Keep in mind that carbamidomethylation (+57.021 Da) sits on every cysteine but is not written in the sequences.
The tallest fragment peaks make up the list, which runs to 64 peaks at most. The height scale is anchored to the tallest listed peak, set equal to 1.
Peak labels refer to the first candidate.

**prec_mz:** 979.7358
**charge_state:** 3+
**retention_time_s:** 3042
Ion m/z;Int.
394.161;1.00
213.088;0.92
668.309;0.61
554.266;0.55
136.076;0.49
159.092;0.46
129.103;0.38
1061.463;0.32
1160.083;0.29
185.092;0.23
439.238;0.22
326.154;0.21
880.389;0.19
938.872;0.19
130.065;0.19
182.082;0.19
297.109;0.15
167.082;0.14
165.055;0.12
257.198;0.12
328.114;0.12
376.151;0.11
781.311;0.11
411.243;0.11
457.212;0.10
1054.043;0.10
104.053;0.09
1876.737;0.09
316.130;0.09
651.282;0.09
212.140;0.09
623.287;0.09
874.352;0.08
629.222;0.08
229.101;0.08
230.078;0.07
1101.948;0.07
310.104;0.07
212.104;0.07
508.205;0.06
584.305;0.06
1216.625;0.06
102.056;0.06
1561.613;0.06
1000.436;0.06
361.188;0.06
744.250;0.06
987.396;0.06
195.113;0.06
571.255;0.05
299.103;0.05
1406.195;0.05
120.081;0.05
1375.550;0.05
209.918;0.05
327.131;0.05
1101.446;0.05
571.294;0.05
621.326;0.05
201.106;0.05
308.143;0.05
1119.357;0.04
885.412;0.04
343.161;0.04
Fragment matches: 102.056 = immonium E, 104.053 = immonium M, 129.103 = b2++, 136.076 = immonium Y, 159.092 = immonium W, 182.082 = y1+, 185.092 = internal-PD-CO, 195.113 = internal-PP, 201.106 = internal-PM-CO, 212.104 = internal-NP, 213.088 = internal-PD, 229.101 = internal-PM, 230.078 = internal-DN, 257.198 = b2+, 297.109 = y2+, 316.130 = internal-EW, 326.154 = internal-PPM, 327.131 = internal-DNP, 328.114 = internal-PDD, 343.161 = internal-IDN, 376.151 = y3-H2O+, 394.161 = y3+, 439.238 = internal-PPMI, 457.212 = internal-PMID, 508.205 = y4+, 554.266 = internal-PPMID, 571.255 = internal-PMIDN, 584.305 = b5+, 629.222 = internal-PDDWD, 668.309 = internal-PPMIDN, 744.250 = internal-PDDWDD, 781.311 = b13++, 874.352 = b14++, 885.412 = b7+, 938.872 = b15++, 987.396 = b16++, 1000.436 = b8+, 1061.463 = y9+, 1101.446 = b18++, 1101.948 = b18++ M+1, 1375.550 = b11+, 1561.613 = b13+, 1876.737 = b15+
Likeliest peptide: KKPDDWDDEMDGEWEPPMIDNPDY - 99%
Formula: C128H177N29O47S2 | Monoisotopic mass: 2936.1793 Da | Share of listed intensity explained: 80% | Bonds covered: 14 of 23 | Precursor neutral mass: 2936.186 Da | Order taken from the database: P3-D5, W6-D7, E9-D11, G12-E13, P17-M18, I19-D20

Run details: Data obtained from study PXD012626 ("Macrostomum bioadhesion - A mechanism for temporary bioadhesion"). The origin of the sample is Macrostomum lignano. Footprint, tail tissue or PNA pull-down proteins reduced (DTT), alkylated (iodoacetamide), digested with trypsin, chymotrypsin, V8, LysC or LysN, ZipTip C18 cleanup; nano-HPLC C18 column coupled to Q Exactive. Sample conditions: strain: DV1; material: tail tissue; extract: deglycosylated. For digestion, Lys-N was used. The instrument in this experiment was Q Exactive; ions were fragmented by HCD.